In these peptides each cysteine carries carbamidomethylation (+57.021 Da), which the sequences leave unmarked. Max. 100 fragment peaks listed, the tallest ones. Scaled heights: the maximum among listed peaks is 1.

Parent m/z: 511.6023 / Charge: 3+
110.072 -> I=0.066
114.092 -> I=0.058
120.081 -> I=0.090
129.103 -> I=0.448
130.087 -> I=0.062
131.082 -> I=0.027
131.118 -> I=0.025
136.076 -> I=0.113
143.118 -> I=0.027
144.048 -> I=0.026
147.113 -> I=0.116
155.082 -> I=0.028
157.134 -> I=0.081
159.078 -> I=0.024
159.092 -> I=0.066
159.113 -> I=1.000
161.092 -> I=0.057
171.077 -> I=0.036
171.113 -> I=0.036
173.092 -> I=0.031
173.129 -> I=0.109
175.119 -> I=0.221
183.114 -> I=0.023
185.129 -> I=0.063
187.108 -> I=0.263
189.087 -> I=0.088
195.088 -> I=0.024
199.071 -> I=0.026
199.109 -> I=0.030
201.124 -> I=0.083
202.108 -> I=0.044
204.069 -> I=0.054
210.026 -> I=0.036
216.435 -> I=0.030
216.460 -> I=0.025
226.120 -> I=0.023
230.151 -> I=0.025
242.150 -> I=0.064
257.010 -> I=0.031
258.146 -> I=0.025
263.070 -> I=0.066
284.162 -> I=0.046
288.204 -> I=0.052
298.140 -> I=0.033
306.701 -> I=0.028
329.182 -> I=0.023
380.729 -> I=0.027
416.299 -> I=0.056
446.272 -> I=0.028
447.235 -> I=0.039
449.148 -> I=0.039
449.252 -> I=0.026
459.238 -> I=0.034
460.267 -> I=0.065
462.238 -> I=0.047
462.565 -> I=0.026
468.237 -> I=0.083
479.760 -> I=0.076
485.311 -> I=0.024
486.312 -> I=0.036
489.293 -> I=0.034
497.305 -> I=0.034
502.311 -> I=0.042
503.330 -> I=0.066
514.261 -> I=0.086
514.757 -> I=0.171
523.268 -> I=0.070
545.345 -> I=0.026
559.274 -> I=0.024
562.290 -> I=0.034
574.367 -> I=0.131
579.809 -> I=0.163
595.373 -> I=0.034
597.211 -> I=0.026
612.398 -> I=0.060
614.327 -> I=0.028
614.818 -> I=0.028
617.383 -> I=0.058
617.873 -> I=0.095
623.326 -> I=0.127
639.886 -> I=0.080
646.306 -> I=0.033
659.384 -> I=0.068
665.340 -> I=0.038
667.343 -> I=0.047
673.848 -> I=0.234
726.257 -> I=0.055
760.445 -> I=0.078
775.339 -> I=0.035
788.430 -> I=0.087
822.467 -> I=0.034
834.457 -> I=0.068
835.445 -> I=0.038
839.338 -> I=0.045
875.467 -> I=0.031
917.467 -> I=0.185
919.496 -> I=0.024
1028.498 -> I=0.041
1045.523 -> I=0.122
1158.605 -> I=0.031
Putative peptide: SVTSLQEENEKLR (99%)
Modifications: none | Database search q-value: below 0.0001 | Organism: Ectocarpus siliculosus | Residues whose order the peaks leave open: S1-V2
Fragment ions: 159.113 = a2; 161.092 = int(TS-28); 171.077 = int(TS-18); 173.129 = int(VT-28); 175.119 = y1; 183.114 = int(VT-18); 187.108 = b2; 189.087 = int(TS); 201.124 = int(VT); 230.151 = int(EK-28); 242.150 = int(LQ); 258.146 = int(EK); 288.204 = y2; 329.182 = int(SLQ); 416.299 = y3; 459.238 = y7(2+); 514.261 = y8-18(2+); 514.757 = y8-17(2+); 523.268 = y8(2+); 545.345 = y4; 579.809 = y9(2+); 614.327 = y10-18(2+); 614.818 = y10-17(2+); 623.326 = y10(2+); 659.384 = y5; 665.340 = y11-17(2+); 673.848 = y11(2+); 788.430 = y6; 917.467 = y7; 1028.498 = y8-17; 1045.523 = y8; 1158.605 = y9

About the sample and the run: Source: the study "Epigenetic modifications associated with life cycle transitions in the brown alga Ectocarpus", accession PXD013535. Taxonomy: Ectocarpus siliculosus. Recorded for this sample: strain: Ec32; material: histones from isolated nuclei; extract: acid-extracted histones, SDS-PAGE gel band, protease digest. The protease used was trypsin. Peptides were fragmented with HCD and the spectra were recorded on Q Exactive HF-X.